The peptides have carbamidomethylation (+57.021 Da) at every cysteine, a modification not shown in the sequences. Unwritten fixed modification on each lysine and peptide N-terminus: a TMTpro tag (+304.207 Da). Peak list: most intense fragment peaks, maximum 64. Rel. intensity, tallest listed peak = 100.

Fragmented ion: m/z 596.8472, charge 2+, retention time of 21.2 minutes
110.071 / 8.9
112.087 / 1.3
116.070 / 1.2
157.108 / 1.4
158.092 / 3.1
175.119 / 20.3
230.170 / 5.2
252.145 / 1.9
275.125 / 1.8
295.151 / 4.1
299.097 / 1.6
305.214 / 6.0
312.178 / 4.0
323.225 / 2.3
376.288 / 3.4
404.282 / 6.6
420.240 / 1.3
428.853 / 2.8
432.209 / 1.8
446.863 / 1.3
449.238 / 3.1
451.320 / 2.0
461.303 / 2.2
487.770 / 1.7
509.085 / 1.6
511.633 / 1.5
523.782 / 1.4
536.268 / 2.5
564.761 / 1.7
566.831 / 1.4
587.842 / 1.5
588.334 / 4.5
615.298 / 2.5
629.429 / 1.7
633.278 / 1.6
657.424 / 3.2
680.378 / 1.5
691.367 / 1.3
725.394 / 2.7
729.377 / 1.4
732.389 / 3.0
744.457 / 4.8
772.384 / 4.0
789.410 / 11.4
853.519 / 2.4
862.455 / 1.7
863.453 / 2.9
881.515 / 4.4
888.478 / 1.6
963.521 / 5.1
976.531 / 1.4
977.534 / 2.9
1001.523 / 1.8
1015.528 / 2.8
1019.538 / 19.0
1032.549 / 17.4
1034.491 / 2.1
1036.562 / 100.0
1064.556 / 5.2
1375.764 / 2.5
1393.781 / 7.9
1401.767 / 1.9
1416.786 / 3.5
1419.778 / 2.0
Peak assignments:
175.119,y1
312.178,y2
449.238,y3
536.268,y4
732.389,y6
789.410,y7
404.282,b1
461.303,b2
657.424,b4
744.457,b5
881.515,b6
157.108,y1-H2O
158.092,y1-NH3
295.151,y2-NH3
432.209,y3-NH3
772.384,y7-NH3
376.288,a1
629.429,a4
853.519,a6
587.842,parent-H2O 2+
588.334,parent-NH3 2+
110.071,immonium H
112.087,immonium R-NH3
305.214,cleaved tag
Likeliest peptide: VGPVSHHR
Match confidence: 0.99
Theoretical neutral mass: 1191.6797 Da; Precursor error: +0.1 ppm; Cleavages seen: 6 of 7; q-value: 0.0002; Source protein: Dolichyl-diphosphooligosaccharide--protein glycosyltransferase 48 kDa subunit (Ddost, O54734); Location: 293-300

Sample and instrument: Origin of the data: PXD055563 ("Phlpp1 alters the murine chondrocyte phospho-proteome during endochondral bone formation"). Taxon: Mus musculus. Sample conditions: material: chondrocytes; extract: total protein (unenriched); fraction: 03. Proteins were digested with trypsin. Analysis was carried out on Orbitrap Fusion Lumos.